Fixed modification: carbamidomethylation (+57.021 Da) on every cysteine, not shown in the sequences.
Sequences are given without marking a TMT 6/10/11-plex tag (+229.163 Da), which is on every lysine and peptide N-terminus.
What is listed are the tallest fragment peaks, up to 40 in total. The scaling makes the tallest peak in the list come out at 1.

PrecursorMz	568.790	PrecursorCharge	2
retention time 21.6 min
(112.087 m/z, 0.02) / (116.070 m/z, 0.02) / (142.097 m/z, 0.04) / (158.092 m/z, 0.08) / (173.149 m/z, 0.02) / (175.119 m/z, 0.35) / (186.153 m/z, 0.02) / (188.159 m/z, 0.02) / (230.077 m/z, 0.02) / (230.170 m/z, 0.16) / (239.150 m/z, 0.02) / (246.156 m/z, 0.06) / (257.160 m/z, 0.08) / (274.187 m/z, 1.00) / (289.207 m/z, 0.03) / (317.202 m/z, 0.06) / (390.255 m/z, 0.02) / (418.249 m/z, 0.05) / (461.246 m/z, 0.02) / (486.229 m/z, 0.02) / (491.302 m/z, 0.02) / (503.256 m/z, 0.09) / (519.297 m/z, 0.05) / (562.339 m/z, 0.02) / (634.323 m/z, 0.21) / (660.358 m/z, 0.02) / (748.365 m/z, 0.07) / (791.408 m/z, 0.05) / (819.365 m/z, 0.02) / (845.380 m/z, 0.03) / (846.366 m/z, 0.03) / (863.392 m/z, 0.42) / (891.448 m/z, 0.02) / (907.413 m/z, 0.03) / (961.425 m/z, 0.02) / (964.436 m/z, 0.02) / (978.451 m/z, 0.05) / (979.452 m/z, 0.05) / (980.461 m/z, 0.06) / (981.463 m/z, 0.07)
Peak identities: {"y1 +R": 175.119, "y2 +V": 274.187, "y4 +ND": 503.256, "b1 +S": 317.202, "b2 +T": 418.249, "b3 +T": 519.297, "b4 +D": 634.323, "b5 +N": 748.365, "b6 +D": 863.392, "y1-NH3": 158.092, "y2-NH3": 257.160, "y4-NH3": 486.229, "b6-H2O": 845.380, "b6-NH3": 846.366, "a1": 289.207, "a2": 390.255, "a3": 491.302, "int(DN)": 230.077, "R-NH3 immonium": 112.087, "cleaved tag": 230.170}
Sequences that fit:
#1 STTDNDVR | 0.99
Formula: C42[13C]4H78N13[15N]O19
Monoisotopic mass: 1135.5672 Da
Explained intensity: 81%
Backbone bonds with an ion: 7 of 7
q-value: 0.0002
Protein match: Ankycorbin (RAI14, Q9P0K7)
Location: 423-430
Species: Homo sapiens

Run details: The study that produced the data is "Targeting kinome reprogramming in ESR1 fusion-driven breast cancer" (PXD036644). Species in the dataset: Homo sapiens and Mus musculus. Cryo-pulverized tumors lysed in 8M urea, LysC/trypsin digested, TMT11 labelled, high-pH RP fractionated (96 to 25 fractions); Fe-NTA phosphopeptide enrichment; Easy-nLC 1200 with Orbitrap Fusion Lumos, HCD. The sample: material: patient-derived xenograft tumor; clinical group: ER-positive breast cancer; fraction: 04. The digestion used trypsin. Fragmentation type: HCD.